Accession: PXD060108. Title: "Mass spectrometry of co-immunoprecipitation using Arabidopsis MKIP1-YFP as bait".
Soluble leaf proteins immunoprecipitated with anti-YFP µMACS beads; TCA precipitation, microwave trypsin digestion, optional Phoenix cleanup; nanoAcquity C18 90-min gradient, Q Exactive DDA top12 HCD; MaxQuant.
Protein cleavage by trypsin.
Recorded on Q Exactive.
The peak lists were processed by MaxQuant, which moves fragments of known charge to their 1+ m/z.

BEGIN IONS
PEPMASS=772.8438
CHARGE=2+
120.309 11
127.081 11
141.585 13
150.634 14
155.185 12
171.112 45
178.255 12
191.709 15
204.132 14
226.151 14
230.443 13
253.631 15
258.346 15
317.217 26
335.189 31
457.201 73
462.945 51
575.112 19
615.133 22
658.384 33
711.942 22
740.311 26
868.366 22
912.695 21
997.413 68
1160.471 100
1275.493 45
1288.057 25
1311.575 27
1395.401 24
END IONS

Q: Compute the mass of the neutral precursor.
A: Multiplying (m/z − 1.00728) by 2 gives a neutral mass of 1543.673 Da.

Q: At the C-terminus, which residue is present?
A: The residue is lysine (K).

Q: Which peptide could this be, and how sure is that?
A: VAVDYEQEM[+15.9949]ETSK
Assignment confidence: 99%

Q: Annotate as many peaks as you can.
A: 171.112 is b2, 335.189 is y3, 740.311 is y6, 868.366 is y7, 997.413 is y8, 1160.471 is y9, 1275.493 is y10

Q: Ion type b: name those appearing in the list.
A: b2.

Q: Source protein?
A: Actin-8 (ACT8, Q96293), residues 221 to 233; the same sequence is also encoded elsewhere (other genes: 3).

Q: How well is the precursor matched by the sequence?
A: The theoretical m/z is 772.8429, which gives an error of +1.2 ppm.

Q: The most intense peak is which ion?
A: m/z 1160.471 is due to y9, that is, the last 9 residues (YEQEMETSK), charge 1+.